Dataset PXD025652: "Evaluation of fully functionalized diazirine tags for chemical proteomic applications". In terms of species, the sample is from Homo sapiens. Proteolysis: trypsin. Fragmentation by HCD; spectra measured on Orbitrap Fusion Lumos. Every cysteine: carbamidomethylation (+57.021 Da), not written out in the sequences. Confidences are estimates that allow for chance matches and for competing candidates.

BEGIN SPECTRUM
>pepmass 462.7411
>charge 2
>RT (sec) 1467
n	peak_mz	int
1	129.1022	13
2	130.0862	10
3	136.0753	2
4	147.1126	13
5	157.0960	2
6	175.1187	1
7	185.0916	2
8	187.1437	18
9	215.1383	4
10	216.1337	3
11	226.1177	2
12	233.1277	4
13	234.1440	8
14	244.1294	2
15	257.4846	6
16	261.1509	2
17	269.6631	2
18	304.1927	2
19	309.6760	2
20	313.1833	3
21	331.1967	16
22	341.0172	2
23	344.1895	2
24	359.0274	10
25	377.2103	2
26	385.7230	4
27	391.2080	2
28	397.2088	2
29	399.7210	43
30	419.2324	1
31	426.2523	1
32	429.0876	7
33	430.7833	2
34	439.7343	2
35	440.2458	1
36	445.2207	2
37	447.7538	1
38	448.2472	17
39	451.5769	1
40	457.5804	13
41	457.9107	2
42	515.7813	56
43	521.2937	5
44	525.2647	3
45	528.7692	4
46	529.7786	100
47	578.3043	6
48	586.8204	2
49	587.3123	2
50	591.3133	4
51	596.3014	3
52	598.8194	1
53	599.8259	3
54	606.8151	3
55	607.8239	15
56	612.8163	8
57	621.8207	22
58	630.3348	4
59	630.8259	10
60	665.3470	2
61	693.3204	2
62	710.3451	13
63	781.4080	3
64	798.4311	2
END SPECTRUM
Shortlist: {"TLNAGAYSK": 0.99}
Formula: C40H65N11O14
Theoretical neutral mass: 923.4712 Da
Matched intensity: 18%
Cleavages seen: 6 of 8
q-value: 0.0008
Organism: Homo sapiens
Neutral mass: 923.468 Da
Order not shown by the fragments: T1-L2, G5-A6
Matched peaks:
y1 +K 147.1126
y2 +S 234.1440
y3 +Y 397.2088
y5 +GA 525.2647
y6 +A 596.3014
y7 +N 710.3451
b2 +TL 215.1383
y1-H2O 129.1022
y1-NH3 130.0862
y2-H2O 216.1337
y7-NH3 693.3204
a2 187.1437
Y immonium 136.0753